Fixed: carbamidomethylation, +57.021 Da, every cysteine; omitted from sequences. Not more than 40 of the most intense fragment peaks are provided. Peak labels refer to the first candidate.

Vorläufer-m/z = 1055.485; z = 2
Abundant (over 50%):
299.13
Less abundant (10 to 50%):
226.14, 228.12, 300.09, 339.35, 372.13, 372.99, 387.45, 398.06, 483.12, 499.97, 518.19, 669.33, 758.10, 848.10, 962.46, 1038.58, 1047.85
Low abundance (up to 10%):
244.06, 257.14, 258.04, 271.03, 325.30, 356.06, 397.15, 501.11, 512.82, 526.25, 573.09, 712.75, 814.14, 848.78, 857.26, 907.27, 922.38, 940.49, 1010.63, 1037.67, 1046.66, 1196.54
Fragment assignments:
* 372.13 = y3 +PQK
* 758.10 = y6 +KEE
* 1196.54 = y9 +CDY
* 712.75 = y11(2+) +VE
* 299.13 = b3 +GIQ
* 398.06 = b4 +V
* 526.25 = b5 +Q
* 257.14 = y2-18
* 483.12 = y4-18
* 669.33 = b6-17
* 271.03 = a3
* 372.99 = y3 M+1
Proposed peptide: GIQVQCVECDYKEEPQK, 99%
PTMs: only the fixed ones; Elemental formula: C88H140N24O32S2; Share of listed intensity explained: 46%; Protein match: DNA topoisomerase 1 (topA, P39814); Residues: 675-691; Organism: Bacillus subtilis; Neutral mass: 2108.955 Da

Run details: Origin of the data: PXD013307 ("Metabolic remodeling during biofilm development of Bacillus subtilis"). Sample source (organism): Bacillus subtilis subsp. subtilis NCIB 3610 = ATCC 6051 = DSM 10. Conditions of this sample: strain: NCIB 3610; material: pellicle biofilm cells; time: 32 h. Protease for the digest: trypsin. The data were collected using HCD fragmentation. Expect fragment mass errors of up to 0.5 m/z.